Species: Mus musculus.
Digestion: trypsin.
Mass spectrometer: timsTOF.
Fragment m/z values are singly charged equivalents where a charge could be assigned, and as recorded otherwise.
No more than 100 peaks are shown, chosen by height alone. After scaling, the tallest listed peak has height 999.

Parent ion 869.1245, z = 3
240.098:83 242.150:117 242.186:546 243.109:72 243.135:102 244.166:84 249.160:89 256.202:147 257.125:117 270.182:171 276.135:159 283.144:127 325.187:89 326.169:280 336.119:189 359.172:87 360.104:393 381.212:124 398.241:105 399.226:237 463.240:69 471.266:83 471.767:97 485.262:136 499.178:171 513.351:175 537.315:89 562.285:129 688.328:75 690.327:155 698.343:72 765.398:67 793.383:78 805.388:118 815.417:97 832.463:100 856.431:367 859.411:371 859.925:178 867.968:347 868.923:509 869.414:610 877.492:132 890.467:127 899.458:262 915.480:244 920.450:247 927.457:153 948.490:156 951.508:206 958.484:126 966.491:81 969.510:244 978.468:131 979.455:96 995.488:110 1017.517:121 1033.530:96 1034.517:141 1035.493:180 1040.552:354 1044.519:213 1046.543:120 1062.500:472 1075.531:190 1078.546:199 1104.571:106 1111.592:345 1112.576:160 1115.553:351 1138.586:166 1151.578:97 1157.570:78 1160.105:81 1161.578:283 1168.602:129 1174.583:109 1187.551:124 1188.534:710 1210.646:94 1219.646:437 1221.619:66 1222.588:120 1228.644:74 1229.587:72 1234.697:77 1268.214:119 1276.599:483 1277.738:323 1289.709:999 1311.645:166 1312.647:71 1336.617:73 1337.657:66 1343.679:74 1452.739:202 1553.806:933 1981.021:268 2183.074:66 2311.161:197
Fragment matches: 951.51 y9, 1289.71 y12 +PLQ, 1981.02 y17, 1104.57 y20^2 +AGV, 1168.60 y21^2 +Q, 270.18 b2 +(+57.02)-VL, 398.24 b3 +Q, 381.21 b3-NH3, 242.19 a2
Suggested sequence: (+57.02)-VLQAGVLDNWYPLQGGQGQVHLR
Match probability: 35%
Measured neutral mass: 2604.352 Da